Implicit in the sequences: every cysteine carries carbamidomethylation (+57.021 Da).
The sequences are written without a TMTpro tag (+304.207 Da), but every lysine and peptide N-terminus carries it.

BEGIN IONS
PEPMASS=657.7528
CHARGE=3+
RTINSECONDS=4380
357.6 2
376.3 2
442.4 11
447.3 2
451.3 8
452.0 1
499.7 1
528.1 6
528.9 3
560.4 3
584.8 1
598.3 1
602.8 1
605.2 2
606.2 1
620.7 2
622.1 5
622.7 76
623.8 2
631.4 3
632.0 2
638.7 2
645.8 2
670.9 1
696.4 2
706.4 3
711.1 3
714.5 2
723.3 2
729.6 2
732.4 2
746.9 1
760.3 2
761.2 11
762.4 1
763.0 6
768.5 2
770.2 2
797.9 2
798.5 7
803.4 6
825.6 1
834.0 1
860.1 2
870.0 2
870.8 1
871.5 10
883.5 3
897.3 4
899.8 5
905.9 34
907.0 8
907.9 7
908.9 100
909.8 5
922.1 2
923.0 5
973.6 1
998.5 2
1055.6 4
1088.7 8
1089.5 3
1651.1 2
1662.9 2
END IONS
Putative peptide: AALATALGDKK - 0.99
Modifications: only the fixed ones
Molecular formula: C70[13C]21H158N16[15N]6O24
Calculated monoisotopic mass: 1970.2346 Da
Mass error: +1.0 ppm
Share of listed intensity explained: 19%
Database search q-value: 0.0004
Protein: Lamin-B1 (Lmnb1, P14733)
Organism: Mus musculus
Termini: one end was not made by the enzyme
Assignments: 761.2 = b10²⁺, 442.4 = y2²⁺, 451.3 = y1, 1088.7 = b9, 798.5 = y10²⁺, 763.0 = y9²⁺, 803.4 = b6, 1055.6 = y4, 631.4 = b4, 706.4 = y8²⁺, 560.4 = b3, 883.5 = y2, 376.3 = b1, 447.3 = b2, 973.6 = b8

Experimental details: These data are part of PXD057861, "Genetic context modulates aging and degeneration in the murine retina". Sample organism: Mus musculus. Recorded for this sample: material: retina; mixed conditions: nine mouse strains at 4, 12 and 18 months, both sexes, plus pooled carrier channel. Proteolysis: trypsin. These are CID spectra acquired on Orbitrap Eclipse. The fragment scans are low resolution (about ±0.5 m/z).